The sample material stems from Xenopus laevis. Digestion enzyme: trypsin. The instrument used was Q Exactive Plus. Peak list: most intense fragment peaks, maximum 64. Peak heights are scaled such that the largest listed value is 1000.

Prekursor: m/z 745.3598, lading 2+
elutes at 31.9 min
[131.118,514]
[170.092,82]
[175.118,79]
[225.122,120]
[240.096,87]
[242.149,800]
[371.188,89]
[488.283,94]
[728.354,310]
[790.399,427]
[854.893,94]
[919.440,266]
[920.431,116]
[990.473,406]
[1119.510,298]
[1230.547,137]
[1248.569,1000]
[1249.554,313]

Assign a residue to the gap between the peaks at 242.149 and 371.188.
The residue mass of glutamate (E) is 129.043, which matches the gap of 129.039.

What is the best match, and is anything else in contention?
LQEEAESQSAELR
Confidence: confident
Lower-ranked matches: none in contention

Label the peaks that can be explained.
175.12 -> y1; 225.12 -> b2-NH3; 242.15 -> b2; 371.19 -> b3; 488.28 -> y4; 790.40 -> y7; 919.44 -> y8; 990.47 -> y9; 1119.51 -> y10; 1230.55 -> y11-H2O; 1248.57 -> y11

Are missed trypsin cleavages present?
The peptide contains none.